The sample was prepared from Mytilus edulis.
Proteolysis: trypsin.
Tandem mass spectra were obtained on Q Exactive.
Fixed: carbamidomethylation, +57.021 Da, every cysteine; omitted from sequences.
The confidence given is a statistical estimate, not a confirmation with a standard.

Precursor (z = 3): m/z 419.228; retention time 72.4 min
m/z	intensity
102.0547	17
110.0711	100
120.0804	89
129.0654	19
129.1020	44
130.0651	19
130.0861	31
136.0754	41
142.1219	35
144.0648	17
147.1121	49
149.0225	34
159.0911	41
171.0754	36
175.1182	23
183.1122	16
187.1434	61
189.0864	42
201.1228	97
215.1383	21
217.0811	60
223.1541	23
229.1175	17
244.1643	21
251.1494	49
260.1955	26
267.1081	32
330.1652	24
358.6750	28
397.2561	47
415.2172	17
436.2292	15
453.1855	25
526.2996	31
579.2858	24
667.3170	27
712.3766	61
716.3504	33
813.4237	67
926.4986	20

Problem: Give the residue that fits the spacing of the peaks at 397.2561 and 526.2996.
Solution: The spacing of 129.0435 matches glutamate (E), whose residue mass is 129.0426.

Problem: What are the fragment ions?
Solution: y(1) +K 147.1121 | y(2) +L 260.1955 | y(3) +H 397.2561 | y(4) +E 526.2996 | y(5) +W 712.3766 | y(6) +T 813.4237 | y(7) +L 926.4986 | b(2) +IT 215.1383 | b(3) +D 330.1652 | y(1)-18 129.1020 | y(1)-17 130.0861 | a(2) 187.1434 | int(WEH) 453.1855 | imm(E) 102.0547 | imm(H) 110.0711 | imm(W) 159.0911

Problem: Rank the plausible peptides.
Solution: {"ITDLTWEHLK": "confident"}

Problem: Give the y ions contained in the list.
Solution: y1, y2, y3, y4, y5, y6 and y7.

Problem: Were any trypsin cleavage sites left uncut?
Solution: No missed cleavages.

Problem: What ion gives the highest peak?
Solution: The peak at m/z 110.0711 belongs to imm(H), i.e. the immonium ion of histidine.